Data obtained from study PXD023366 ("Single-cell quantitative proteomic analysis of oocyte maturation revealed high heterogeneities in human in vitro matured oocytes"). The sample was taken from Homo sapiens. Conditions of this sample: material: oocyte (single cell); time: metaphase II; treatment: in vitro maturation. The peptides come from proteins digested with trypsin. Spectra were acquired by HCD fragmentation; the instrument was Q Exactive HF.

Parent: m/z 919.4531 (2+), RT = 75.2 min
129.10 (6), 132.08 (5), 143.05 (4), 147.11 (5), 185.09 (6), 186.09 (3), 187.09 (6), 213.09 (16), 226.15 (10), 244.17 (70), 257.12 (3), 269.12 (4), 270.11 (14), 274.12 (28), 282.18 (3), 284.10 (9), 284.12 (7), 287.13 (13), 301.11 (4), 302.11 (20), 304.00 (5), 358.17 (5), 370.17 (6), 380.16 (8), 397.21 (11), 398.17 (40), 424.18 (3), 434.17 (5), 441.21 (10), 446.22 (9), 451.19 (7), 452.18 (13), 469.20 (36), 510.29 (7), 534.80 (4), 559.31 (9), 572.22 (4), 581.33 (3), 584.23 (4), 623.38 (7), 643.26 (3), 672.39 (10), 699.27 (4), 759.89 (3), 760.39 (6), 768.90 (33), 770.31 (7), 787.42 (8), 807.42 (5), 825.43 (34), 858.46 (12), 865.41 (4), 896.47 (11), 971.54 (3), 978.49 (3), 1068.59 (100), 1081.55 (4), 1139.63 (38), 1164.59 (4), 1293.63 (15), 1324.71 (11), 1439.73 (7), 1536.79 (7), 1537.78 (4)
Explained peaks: 147.11: y1, 244.17: y2, 446.22: y4, 559.31: y5, 672.39: y6, 787.42: y7, 858.46: y8, 971.54: y9, 1068.59: y10, 534.80: y10^2, 1139.63: y11, 1324.71: y13, 1439.73: y14, 1536.79: y15, 768.90: y15^2, 302.11: b2, 699.27: b6, 770.31: b7, 129.10: y1-H2O, 226.15: y2-H2O, 759.89: y15-H2O^2, 760.39: y15-NH3^2, 284.10: b2-H2O, 274.12: a2, 185.09: int(PD-CO), 186.09: int(GQ), 213.09: int(PD), 257.12: int(GQA), 270.11: int(PDG), 282.18: int(API), 301.11: int(DGQ), 397.21: int(PIAD), 398.17: int(PDGQ), 469.20: int(PDGQA), 510.29: int(PIADI), 623.38: int(PIADIL)
Likeliest peptide: DWPDGQAPIADILSDPK
Confidence: 0.99
PTMs: none
Theoretical neutral mass: 1836.8894 Da
Mass error: +1.2 ppm
Intensity explained: 74%